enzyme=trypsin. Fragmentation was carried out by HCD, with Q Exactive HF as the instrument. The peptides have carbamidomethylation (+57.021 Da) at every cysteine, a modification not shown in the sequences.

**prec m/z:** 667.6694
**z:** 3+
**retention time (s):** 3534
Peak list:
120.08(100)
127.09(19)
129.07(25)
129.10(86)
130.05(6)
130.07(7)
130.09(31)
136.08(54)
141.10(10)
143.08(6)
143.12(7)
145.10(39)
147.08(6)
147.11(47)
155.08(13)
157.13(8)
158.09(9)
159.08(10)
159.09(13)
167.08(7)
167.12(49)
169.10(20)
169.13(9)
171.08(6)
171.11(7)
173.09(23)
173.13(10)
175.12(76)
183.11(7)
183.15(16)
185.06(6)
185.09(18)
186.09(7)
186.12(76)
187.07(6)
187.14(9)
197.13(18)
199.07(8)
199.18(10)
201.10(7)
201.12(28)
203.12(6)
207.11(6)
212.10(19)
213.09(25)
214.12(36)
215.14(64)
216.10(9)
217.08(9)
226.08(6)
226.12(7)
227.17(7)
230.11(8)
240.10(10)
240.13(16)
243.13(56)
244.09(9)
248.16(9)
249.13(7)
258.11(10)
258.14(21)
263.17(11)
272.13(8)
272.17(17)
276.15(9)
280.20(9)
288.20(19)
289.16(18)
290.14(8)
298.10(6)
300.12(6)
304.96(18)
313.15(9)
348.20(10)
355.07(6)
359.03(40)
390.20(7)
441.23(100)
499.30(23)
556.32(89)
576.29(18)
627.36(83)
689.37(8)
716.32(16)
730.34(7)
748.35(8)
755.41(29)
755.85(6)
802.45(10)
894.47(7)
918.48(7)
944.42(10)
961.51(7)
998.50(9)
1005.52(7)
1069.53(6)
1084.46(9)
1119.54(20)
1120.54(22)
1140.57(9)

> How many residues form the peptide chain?
18 residues long.

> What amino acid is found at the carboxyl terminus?
R, arginine.

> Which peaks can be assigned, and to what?
120.08 -> imm F; 556.32 -> y5; 627.36 -> y6; 175.12 -> y1; 215.14 -> a2; 243.13 -> b2; 755.41 -> y7; 499.30 -> y4; 289.16 -> y2; 158.09 -> y1-NH3; 998.50 -> y9; 1140.57 -> y11; 272.13 -> y2-NH3; 748.35 -> b6; 730.34 -> b6-H2O; 226.12 -> AGP internal; 390.20 -> b3; 1069.53 -> y10

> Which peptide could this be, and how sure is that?
IEFEQTLAANEQAGPINR [near certain]

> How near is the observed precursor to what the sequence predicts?
Calculation gives m/z 667.6727, hence an error of -5.0 ppm.